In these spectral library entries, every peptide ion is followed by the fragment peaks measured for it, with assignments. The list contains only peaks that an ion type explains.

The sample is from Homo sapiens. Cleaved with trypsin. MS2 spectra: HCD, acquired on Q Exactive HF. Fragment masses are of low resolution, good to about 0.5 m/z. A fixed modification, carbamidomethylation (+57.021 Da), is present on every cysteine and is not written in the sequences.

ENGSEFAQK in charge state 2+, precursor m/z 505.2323
129.1 280 y(1)-H2O
147.2 301 y(1)
226.1 376 b(2)-H2O
257.2 195 y(2)-H2O
275.2 236 y(2)
283.1 910 b(3)-H2O
301.0 999 b(3)
346.1 551 y(3)
493.3 454 y(4)
494.2 132 y(4) isotope
604.3 134 y(5)-H2O
622.4 250 y(5)
766.3 386 y(7)
767.4 131 y(7) isotope
Chance of being right: 99%

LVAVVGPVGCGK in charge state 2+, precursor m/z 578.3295
129.1 593 y(1)-H2O
147.1 212 y(1)
185.2 837 a(2)
204.2 149 y(2)
213.1 801 b(2)
284.1 823 b(3)
346.2 150 y(3)-H2O
364.1 139 y(3)
383.1 199 b(4)
421.2 505 y(4)
520.4 119 y(5)
617.3 406 y(6)
674.4 999 y(7)
675.4 150 y(7) isotope
773.4 787 y(8)
872.4 149 y(9)
943.5 516 y(10)
944.5 136 y(10) isotope
Chance of being right: 99%

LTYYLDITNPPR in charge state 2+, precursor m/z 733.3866
136.1 999 Imm-Y
175.1 220 y(1)
187.2 193 a(2)
197.2 214 b(2)-H2O
215.2 153 b(2)
254.2 77 y(2)-H2O
255.2 80 y(2)-NH3
272.2 80 y(2)
351.2 90 y(3)-H2O
352.2 331 y(3)-NH3
360.2 273 b(3)-H2O
369.2 400 y(3)
378.3 100 b(3)
466.2 101 y(4)-NH3
483.3 154 y(4)
513.2 73 a(4)
541.3 75 b(4)
584.3 281 y(5)
697.3 434 y(6)
698.3 84 y(6) isotope
812.4 809 y(7)
813.5 89 y(7) isotope
925.5 678 y(8)
926.4 126 y(8) isotope
1088.5 472 y(9)
1089.4 109 y(9) isotope
1251.6 292 y(10)
Chance of being right: 99%

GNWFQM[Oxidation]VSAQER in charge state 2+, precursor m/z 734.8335
159.1 999 Imm-W
175.1 380 y(1)
340.2 135 b(3)-H2O
358.1 290 b(3)
432.2 184 y(3)
503.2 232 y(4)
590.2 551 y(5)
689.3 315 y(6)
836.4 201 y(7)
Chance of being right: 99%